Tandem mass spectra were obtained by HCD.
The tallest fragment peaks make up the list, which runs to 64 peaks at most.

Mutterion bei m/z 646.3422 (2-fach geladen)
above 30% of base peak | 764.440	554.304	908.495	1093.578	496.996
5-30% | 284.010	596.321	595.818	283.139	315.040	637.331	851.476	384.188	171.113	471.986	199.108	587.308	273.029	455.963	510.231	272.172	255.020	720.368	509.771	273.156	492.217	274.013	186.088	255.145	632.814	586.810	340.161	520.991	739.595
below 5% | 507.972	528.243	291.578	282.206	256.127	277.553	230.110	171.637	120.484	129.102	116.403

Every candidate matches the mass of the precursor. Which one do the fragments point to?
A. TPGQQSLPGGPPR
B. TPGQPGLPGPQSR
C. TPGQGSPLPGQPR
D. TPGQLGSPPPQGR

It is C, TPGQGSPLPGQPR.

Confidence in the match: 99%
Fragment ions: 171.113 is a2, 186.088 is int(GQ), 199.108 is b2, 255.145 is y2-NH3, 256.127 is b3, 272.172 is y2, 283.139 is int(PGQ), 340.161 is int(PGQG), 384.188 is b4, 509.771 is y10-H2O++, 510.231 is b6-H2O, 528.243 is b6, 554.304 is y5, 586.810 is y12-H2O++, 587.308 is y12-NH3++, 595.818 is y12++, 596.321 is y12++ iso1, 637.331 is precursor-H2O++, 720.368 is b8-H2O, 764.440 is y7, 851.476 is y8, 908.495 is y9, 1093.578 is y11